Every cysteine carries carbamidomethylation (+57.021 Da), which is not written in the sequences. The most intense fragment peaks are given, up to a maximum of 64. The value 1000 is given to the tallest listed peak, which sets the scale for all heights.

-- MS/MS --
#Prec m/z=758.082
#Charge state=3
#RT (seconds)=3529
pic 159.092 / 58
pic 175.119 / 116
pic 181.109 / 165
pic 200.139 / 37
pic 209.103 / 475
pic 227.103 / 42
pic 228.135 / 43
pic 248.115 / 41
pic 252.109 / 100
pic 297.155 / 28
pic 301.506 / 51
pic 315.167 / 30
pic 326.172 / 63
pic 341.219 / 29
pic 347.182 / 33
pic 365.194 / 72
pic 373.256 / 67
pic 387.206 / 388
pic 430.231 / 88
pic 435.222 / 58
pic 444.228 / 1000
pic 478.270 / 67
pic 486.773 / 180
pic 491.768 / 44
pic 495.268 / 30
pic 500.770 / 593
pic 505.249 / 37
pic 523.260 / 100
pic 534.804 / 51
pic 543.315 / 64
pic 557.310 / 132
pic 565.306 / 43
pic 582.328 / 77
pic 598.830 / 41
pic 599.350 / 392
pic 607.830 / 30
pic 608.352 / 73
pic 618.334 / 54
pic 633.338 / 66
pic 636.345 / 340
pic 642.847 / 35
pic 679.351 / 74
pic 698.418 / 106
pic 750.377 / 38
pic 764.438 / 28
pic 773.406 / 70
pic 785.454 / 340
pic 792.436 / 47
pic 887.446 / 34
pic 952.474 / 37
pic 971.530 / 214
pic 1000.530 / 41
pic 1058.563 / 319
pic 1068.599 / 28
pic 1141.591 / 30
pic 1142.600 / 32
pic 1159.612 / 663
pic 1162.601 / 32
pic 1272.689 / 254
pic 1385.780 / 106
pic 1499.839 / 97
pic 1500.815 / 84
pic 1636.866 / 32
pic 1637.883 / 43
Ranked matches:
  HAGGTVIHNLITSWSVPEVVR (confidence 99%)
Bond coverage: 14 of 20
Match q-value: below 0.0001
Measured neutral mass: 2271.224 Da
Ions assigned:
  175.12 y1
  373.26 y3
  599.35 y5
  698.42 y6
  785.45 y7
  971.53 y8
  1058.56 y9
  1159.61 y10
  1272.69 y11
  1385.78 y12
  1636.87 y14
  209.10 b2
  523.26 b6
  636.35 b7
  773.41 b8
  387.21 b8²⁺
  887.45 b9
  444.23 b9²⁺
  1000.53 b10
  500.77 b10²⁺
  557.31 b11²⁺
  607.83 b12²⁺
  582.33 y5-NH3
  1141.59 y10-H2O
  248.12 b3-H2O
  505.25 b6-H2O
  618.33 b7-H2O
  435.22 b9-H2O²⁺
  491.77 b10-H2O²⁺
  598.83 b12-H2O²⁺
  181.11 a2
  495.27 a6
  608.35 a7
  200.14 int. NL-CO
  227.10 int. PE
  228.14 int. NL
  252.11 int. HN
  315.17 int. GGTV
  326.17 int. VPE
  341.22 int. NLI
  365.19 int. IHN
  159.09 imm W
  1142.60 y10-H2O iso1
  1637.88 y14 iso1

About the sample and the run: The sample originates from Streptomyces peucetius subsp. caesius. Enzyme: trypsin. Acquisition details: instrument Q Exactive HF, fragmentation HCD.